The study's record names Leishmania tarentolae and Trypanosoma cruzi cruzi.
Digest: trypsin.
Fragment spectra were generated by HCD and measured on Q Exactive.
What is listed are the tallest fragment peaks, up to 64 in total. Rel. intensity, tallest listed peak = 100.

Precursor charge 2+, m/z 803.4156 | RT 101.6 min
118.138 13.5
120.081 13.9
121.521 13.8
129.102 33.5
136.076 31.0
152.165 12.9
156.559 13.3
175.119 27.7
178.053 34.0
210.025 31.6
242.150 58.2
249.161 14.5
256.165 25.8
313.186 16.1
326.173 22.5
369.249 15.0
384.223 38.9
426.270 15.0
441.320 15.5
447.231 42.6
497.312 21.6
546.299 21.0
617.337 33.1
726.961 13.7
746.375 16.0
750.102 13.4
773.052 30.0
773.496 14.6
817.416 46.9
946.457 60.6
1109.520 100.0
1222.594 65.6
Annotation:
175.12  y1
447.23  y4
546.30  y5
617.34  y6
746.38  y7
817.42  y8
946.46  y9
1109.52  y10
1222.59  y11
256.17  b3
384.22  b4
497.31  b5
242.15  LQ internal
313.19  ALQ internal
426.27  ALQL internal
136.08  imm. Y
Proposed peptide: AALQLYEAEAVGQSR
Estimated confidence: very high, 99%
Modifications: none | Theoretical neutral mass: 1604.8158 Da | Mass error: +0.5 ppm | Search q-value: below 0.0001 | Protein match: Chaperone protein DNAJ-like protein (LtaPh_2006000, A0A640KG03) | Position in protein: 477-491 | Taxon: Leishmania tarentolae | Measured neutral mass: 1604.817 Da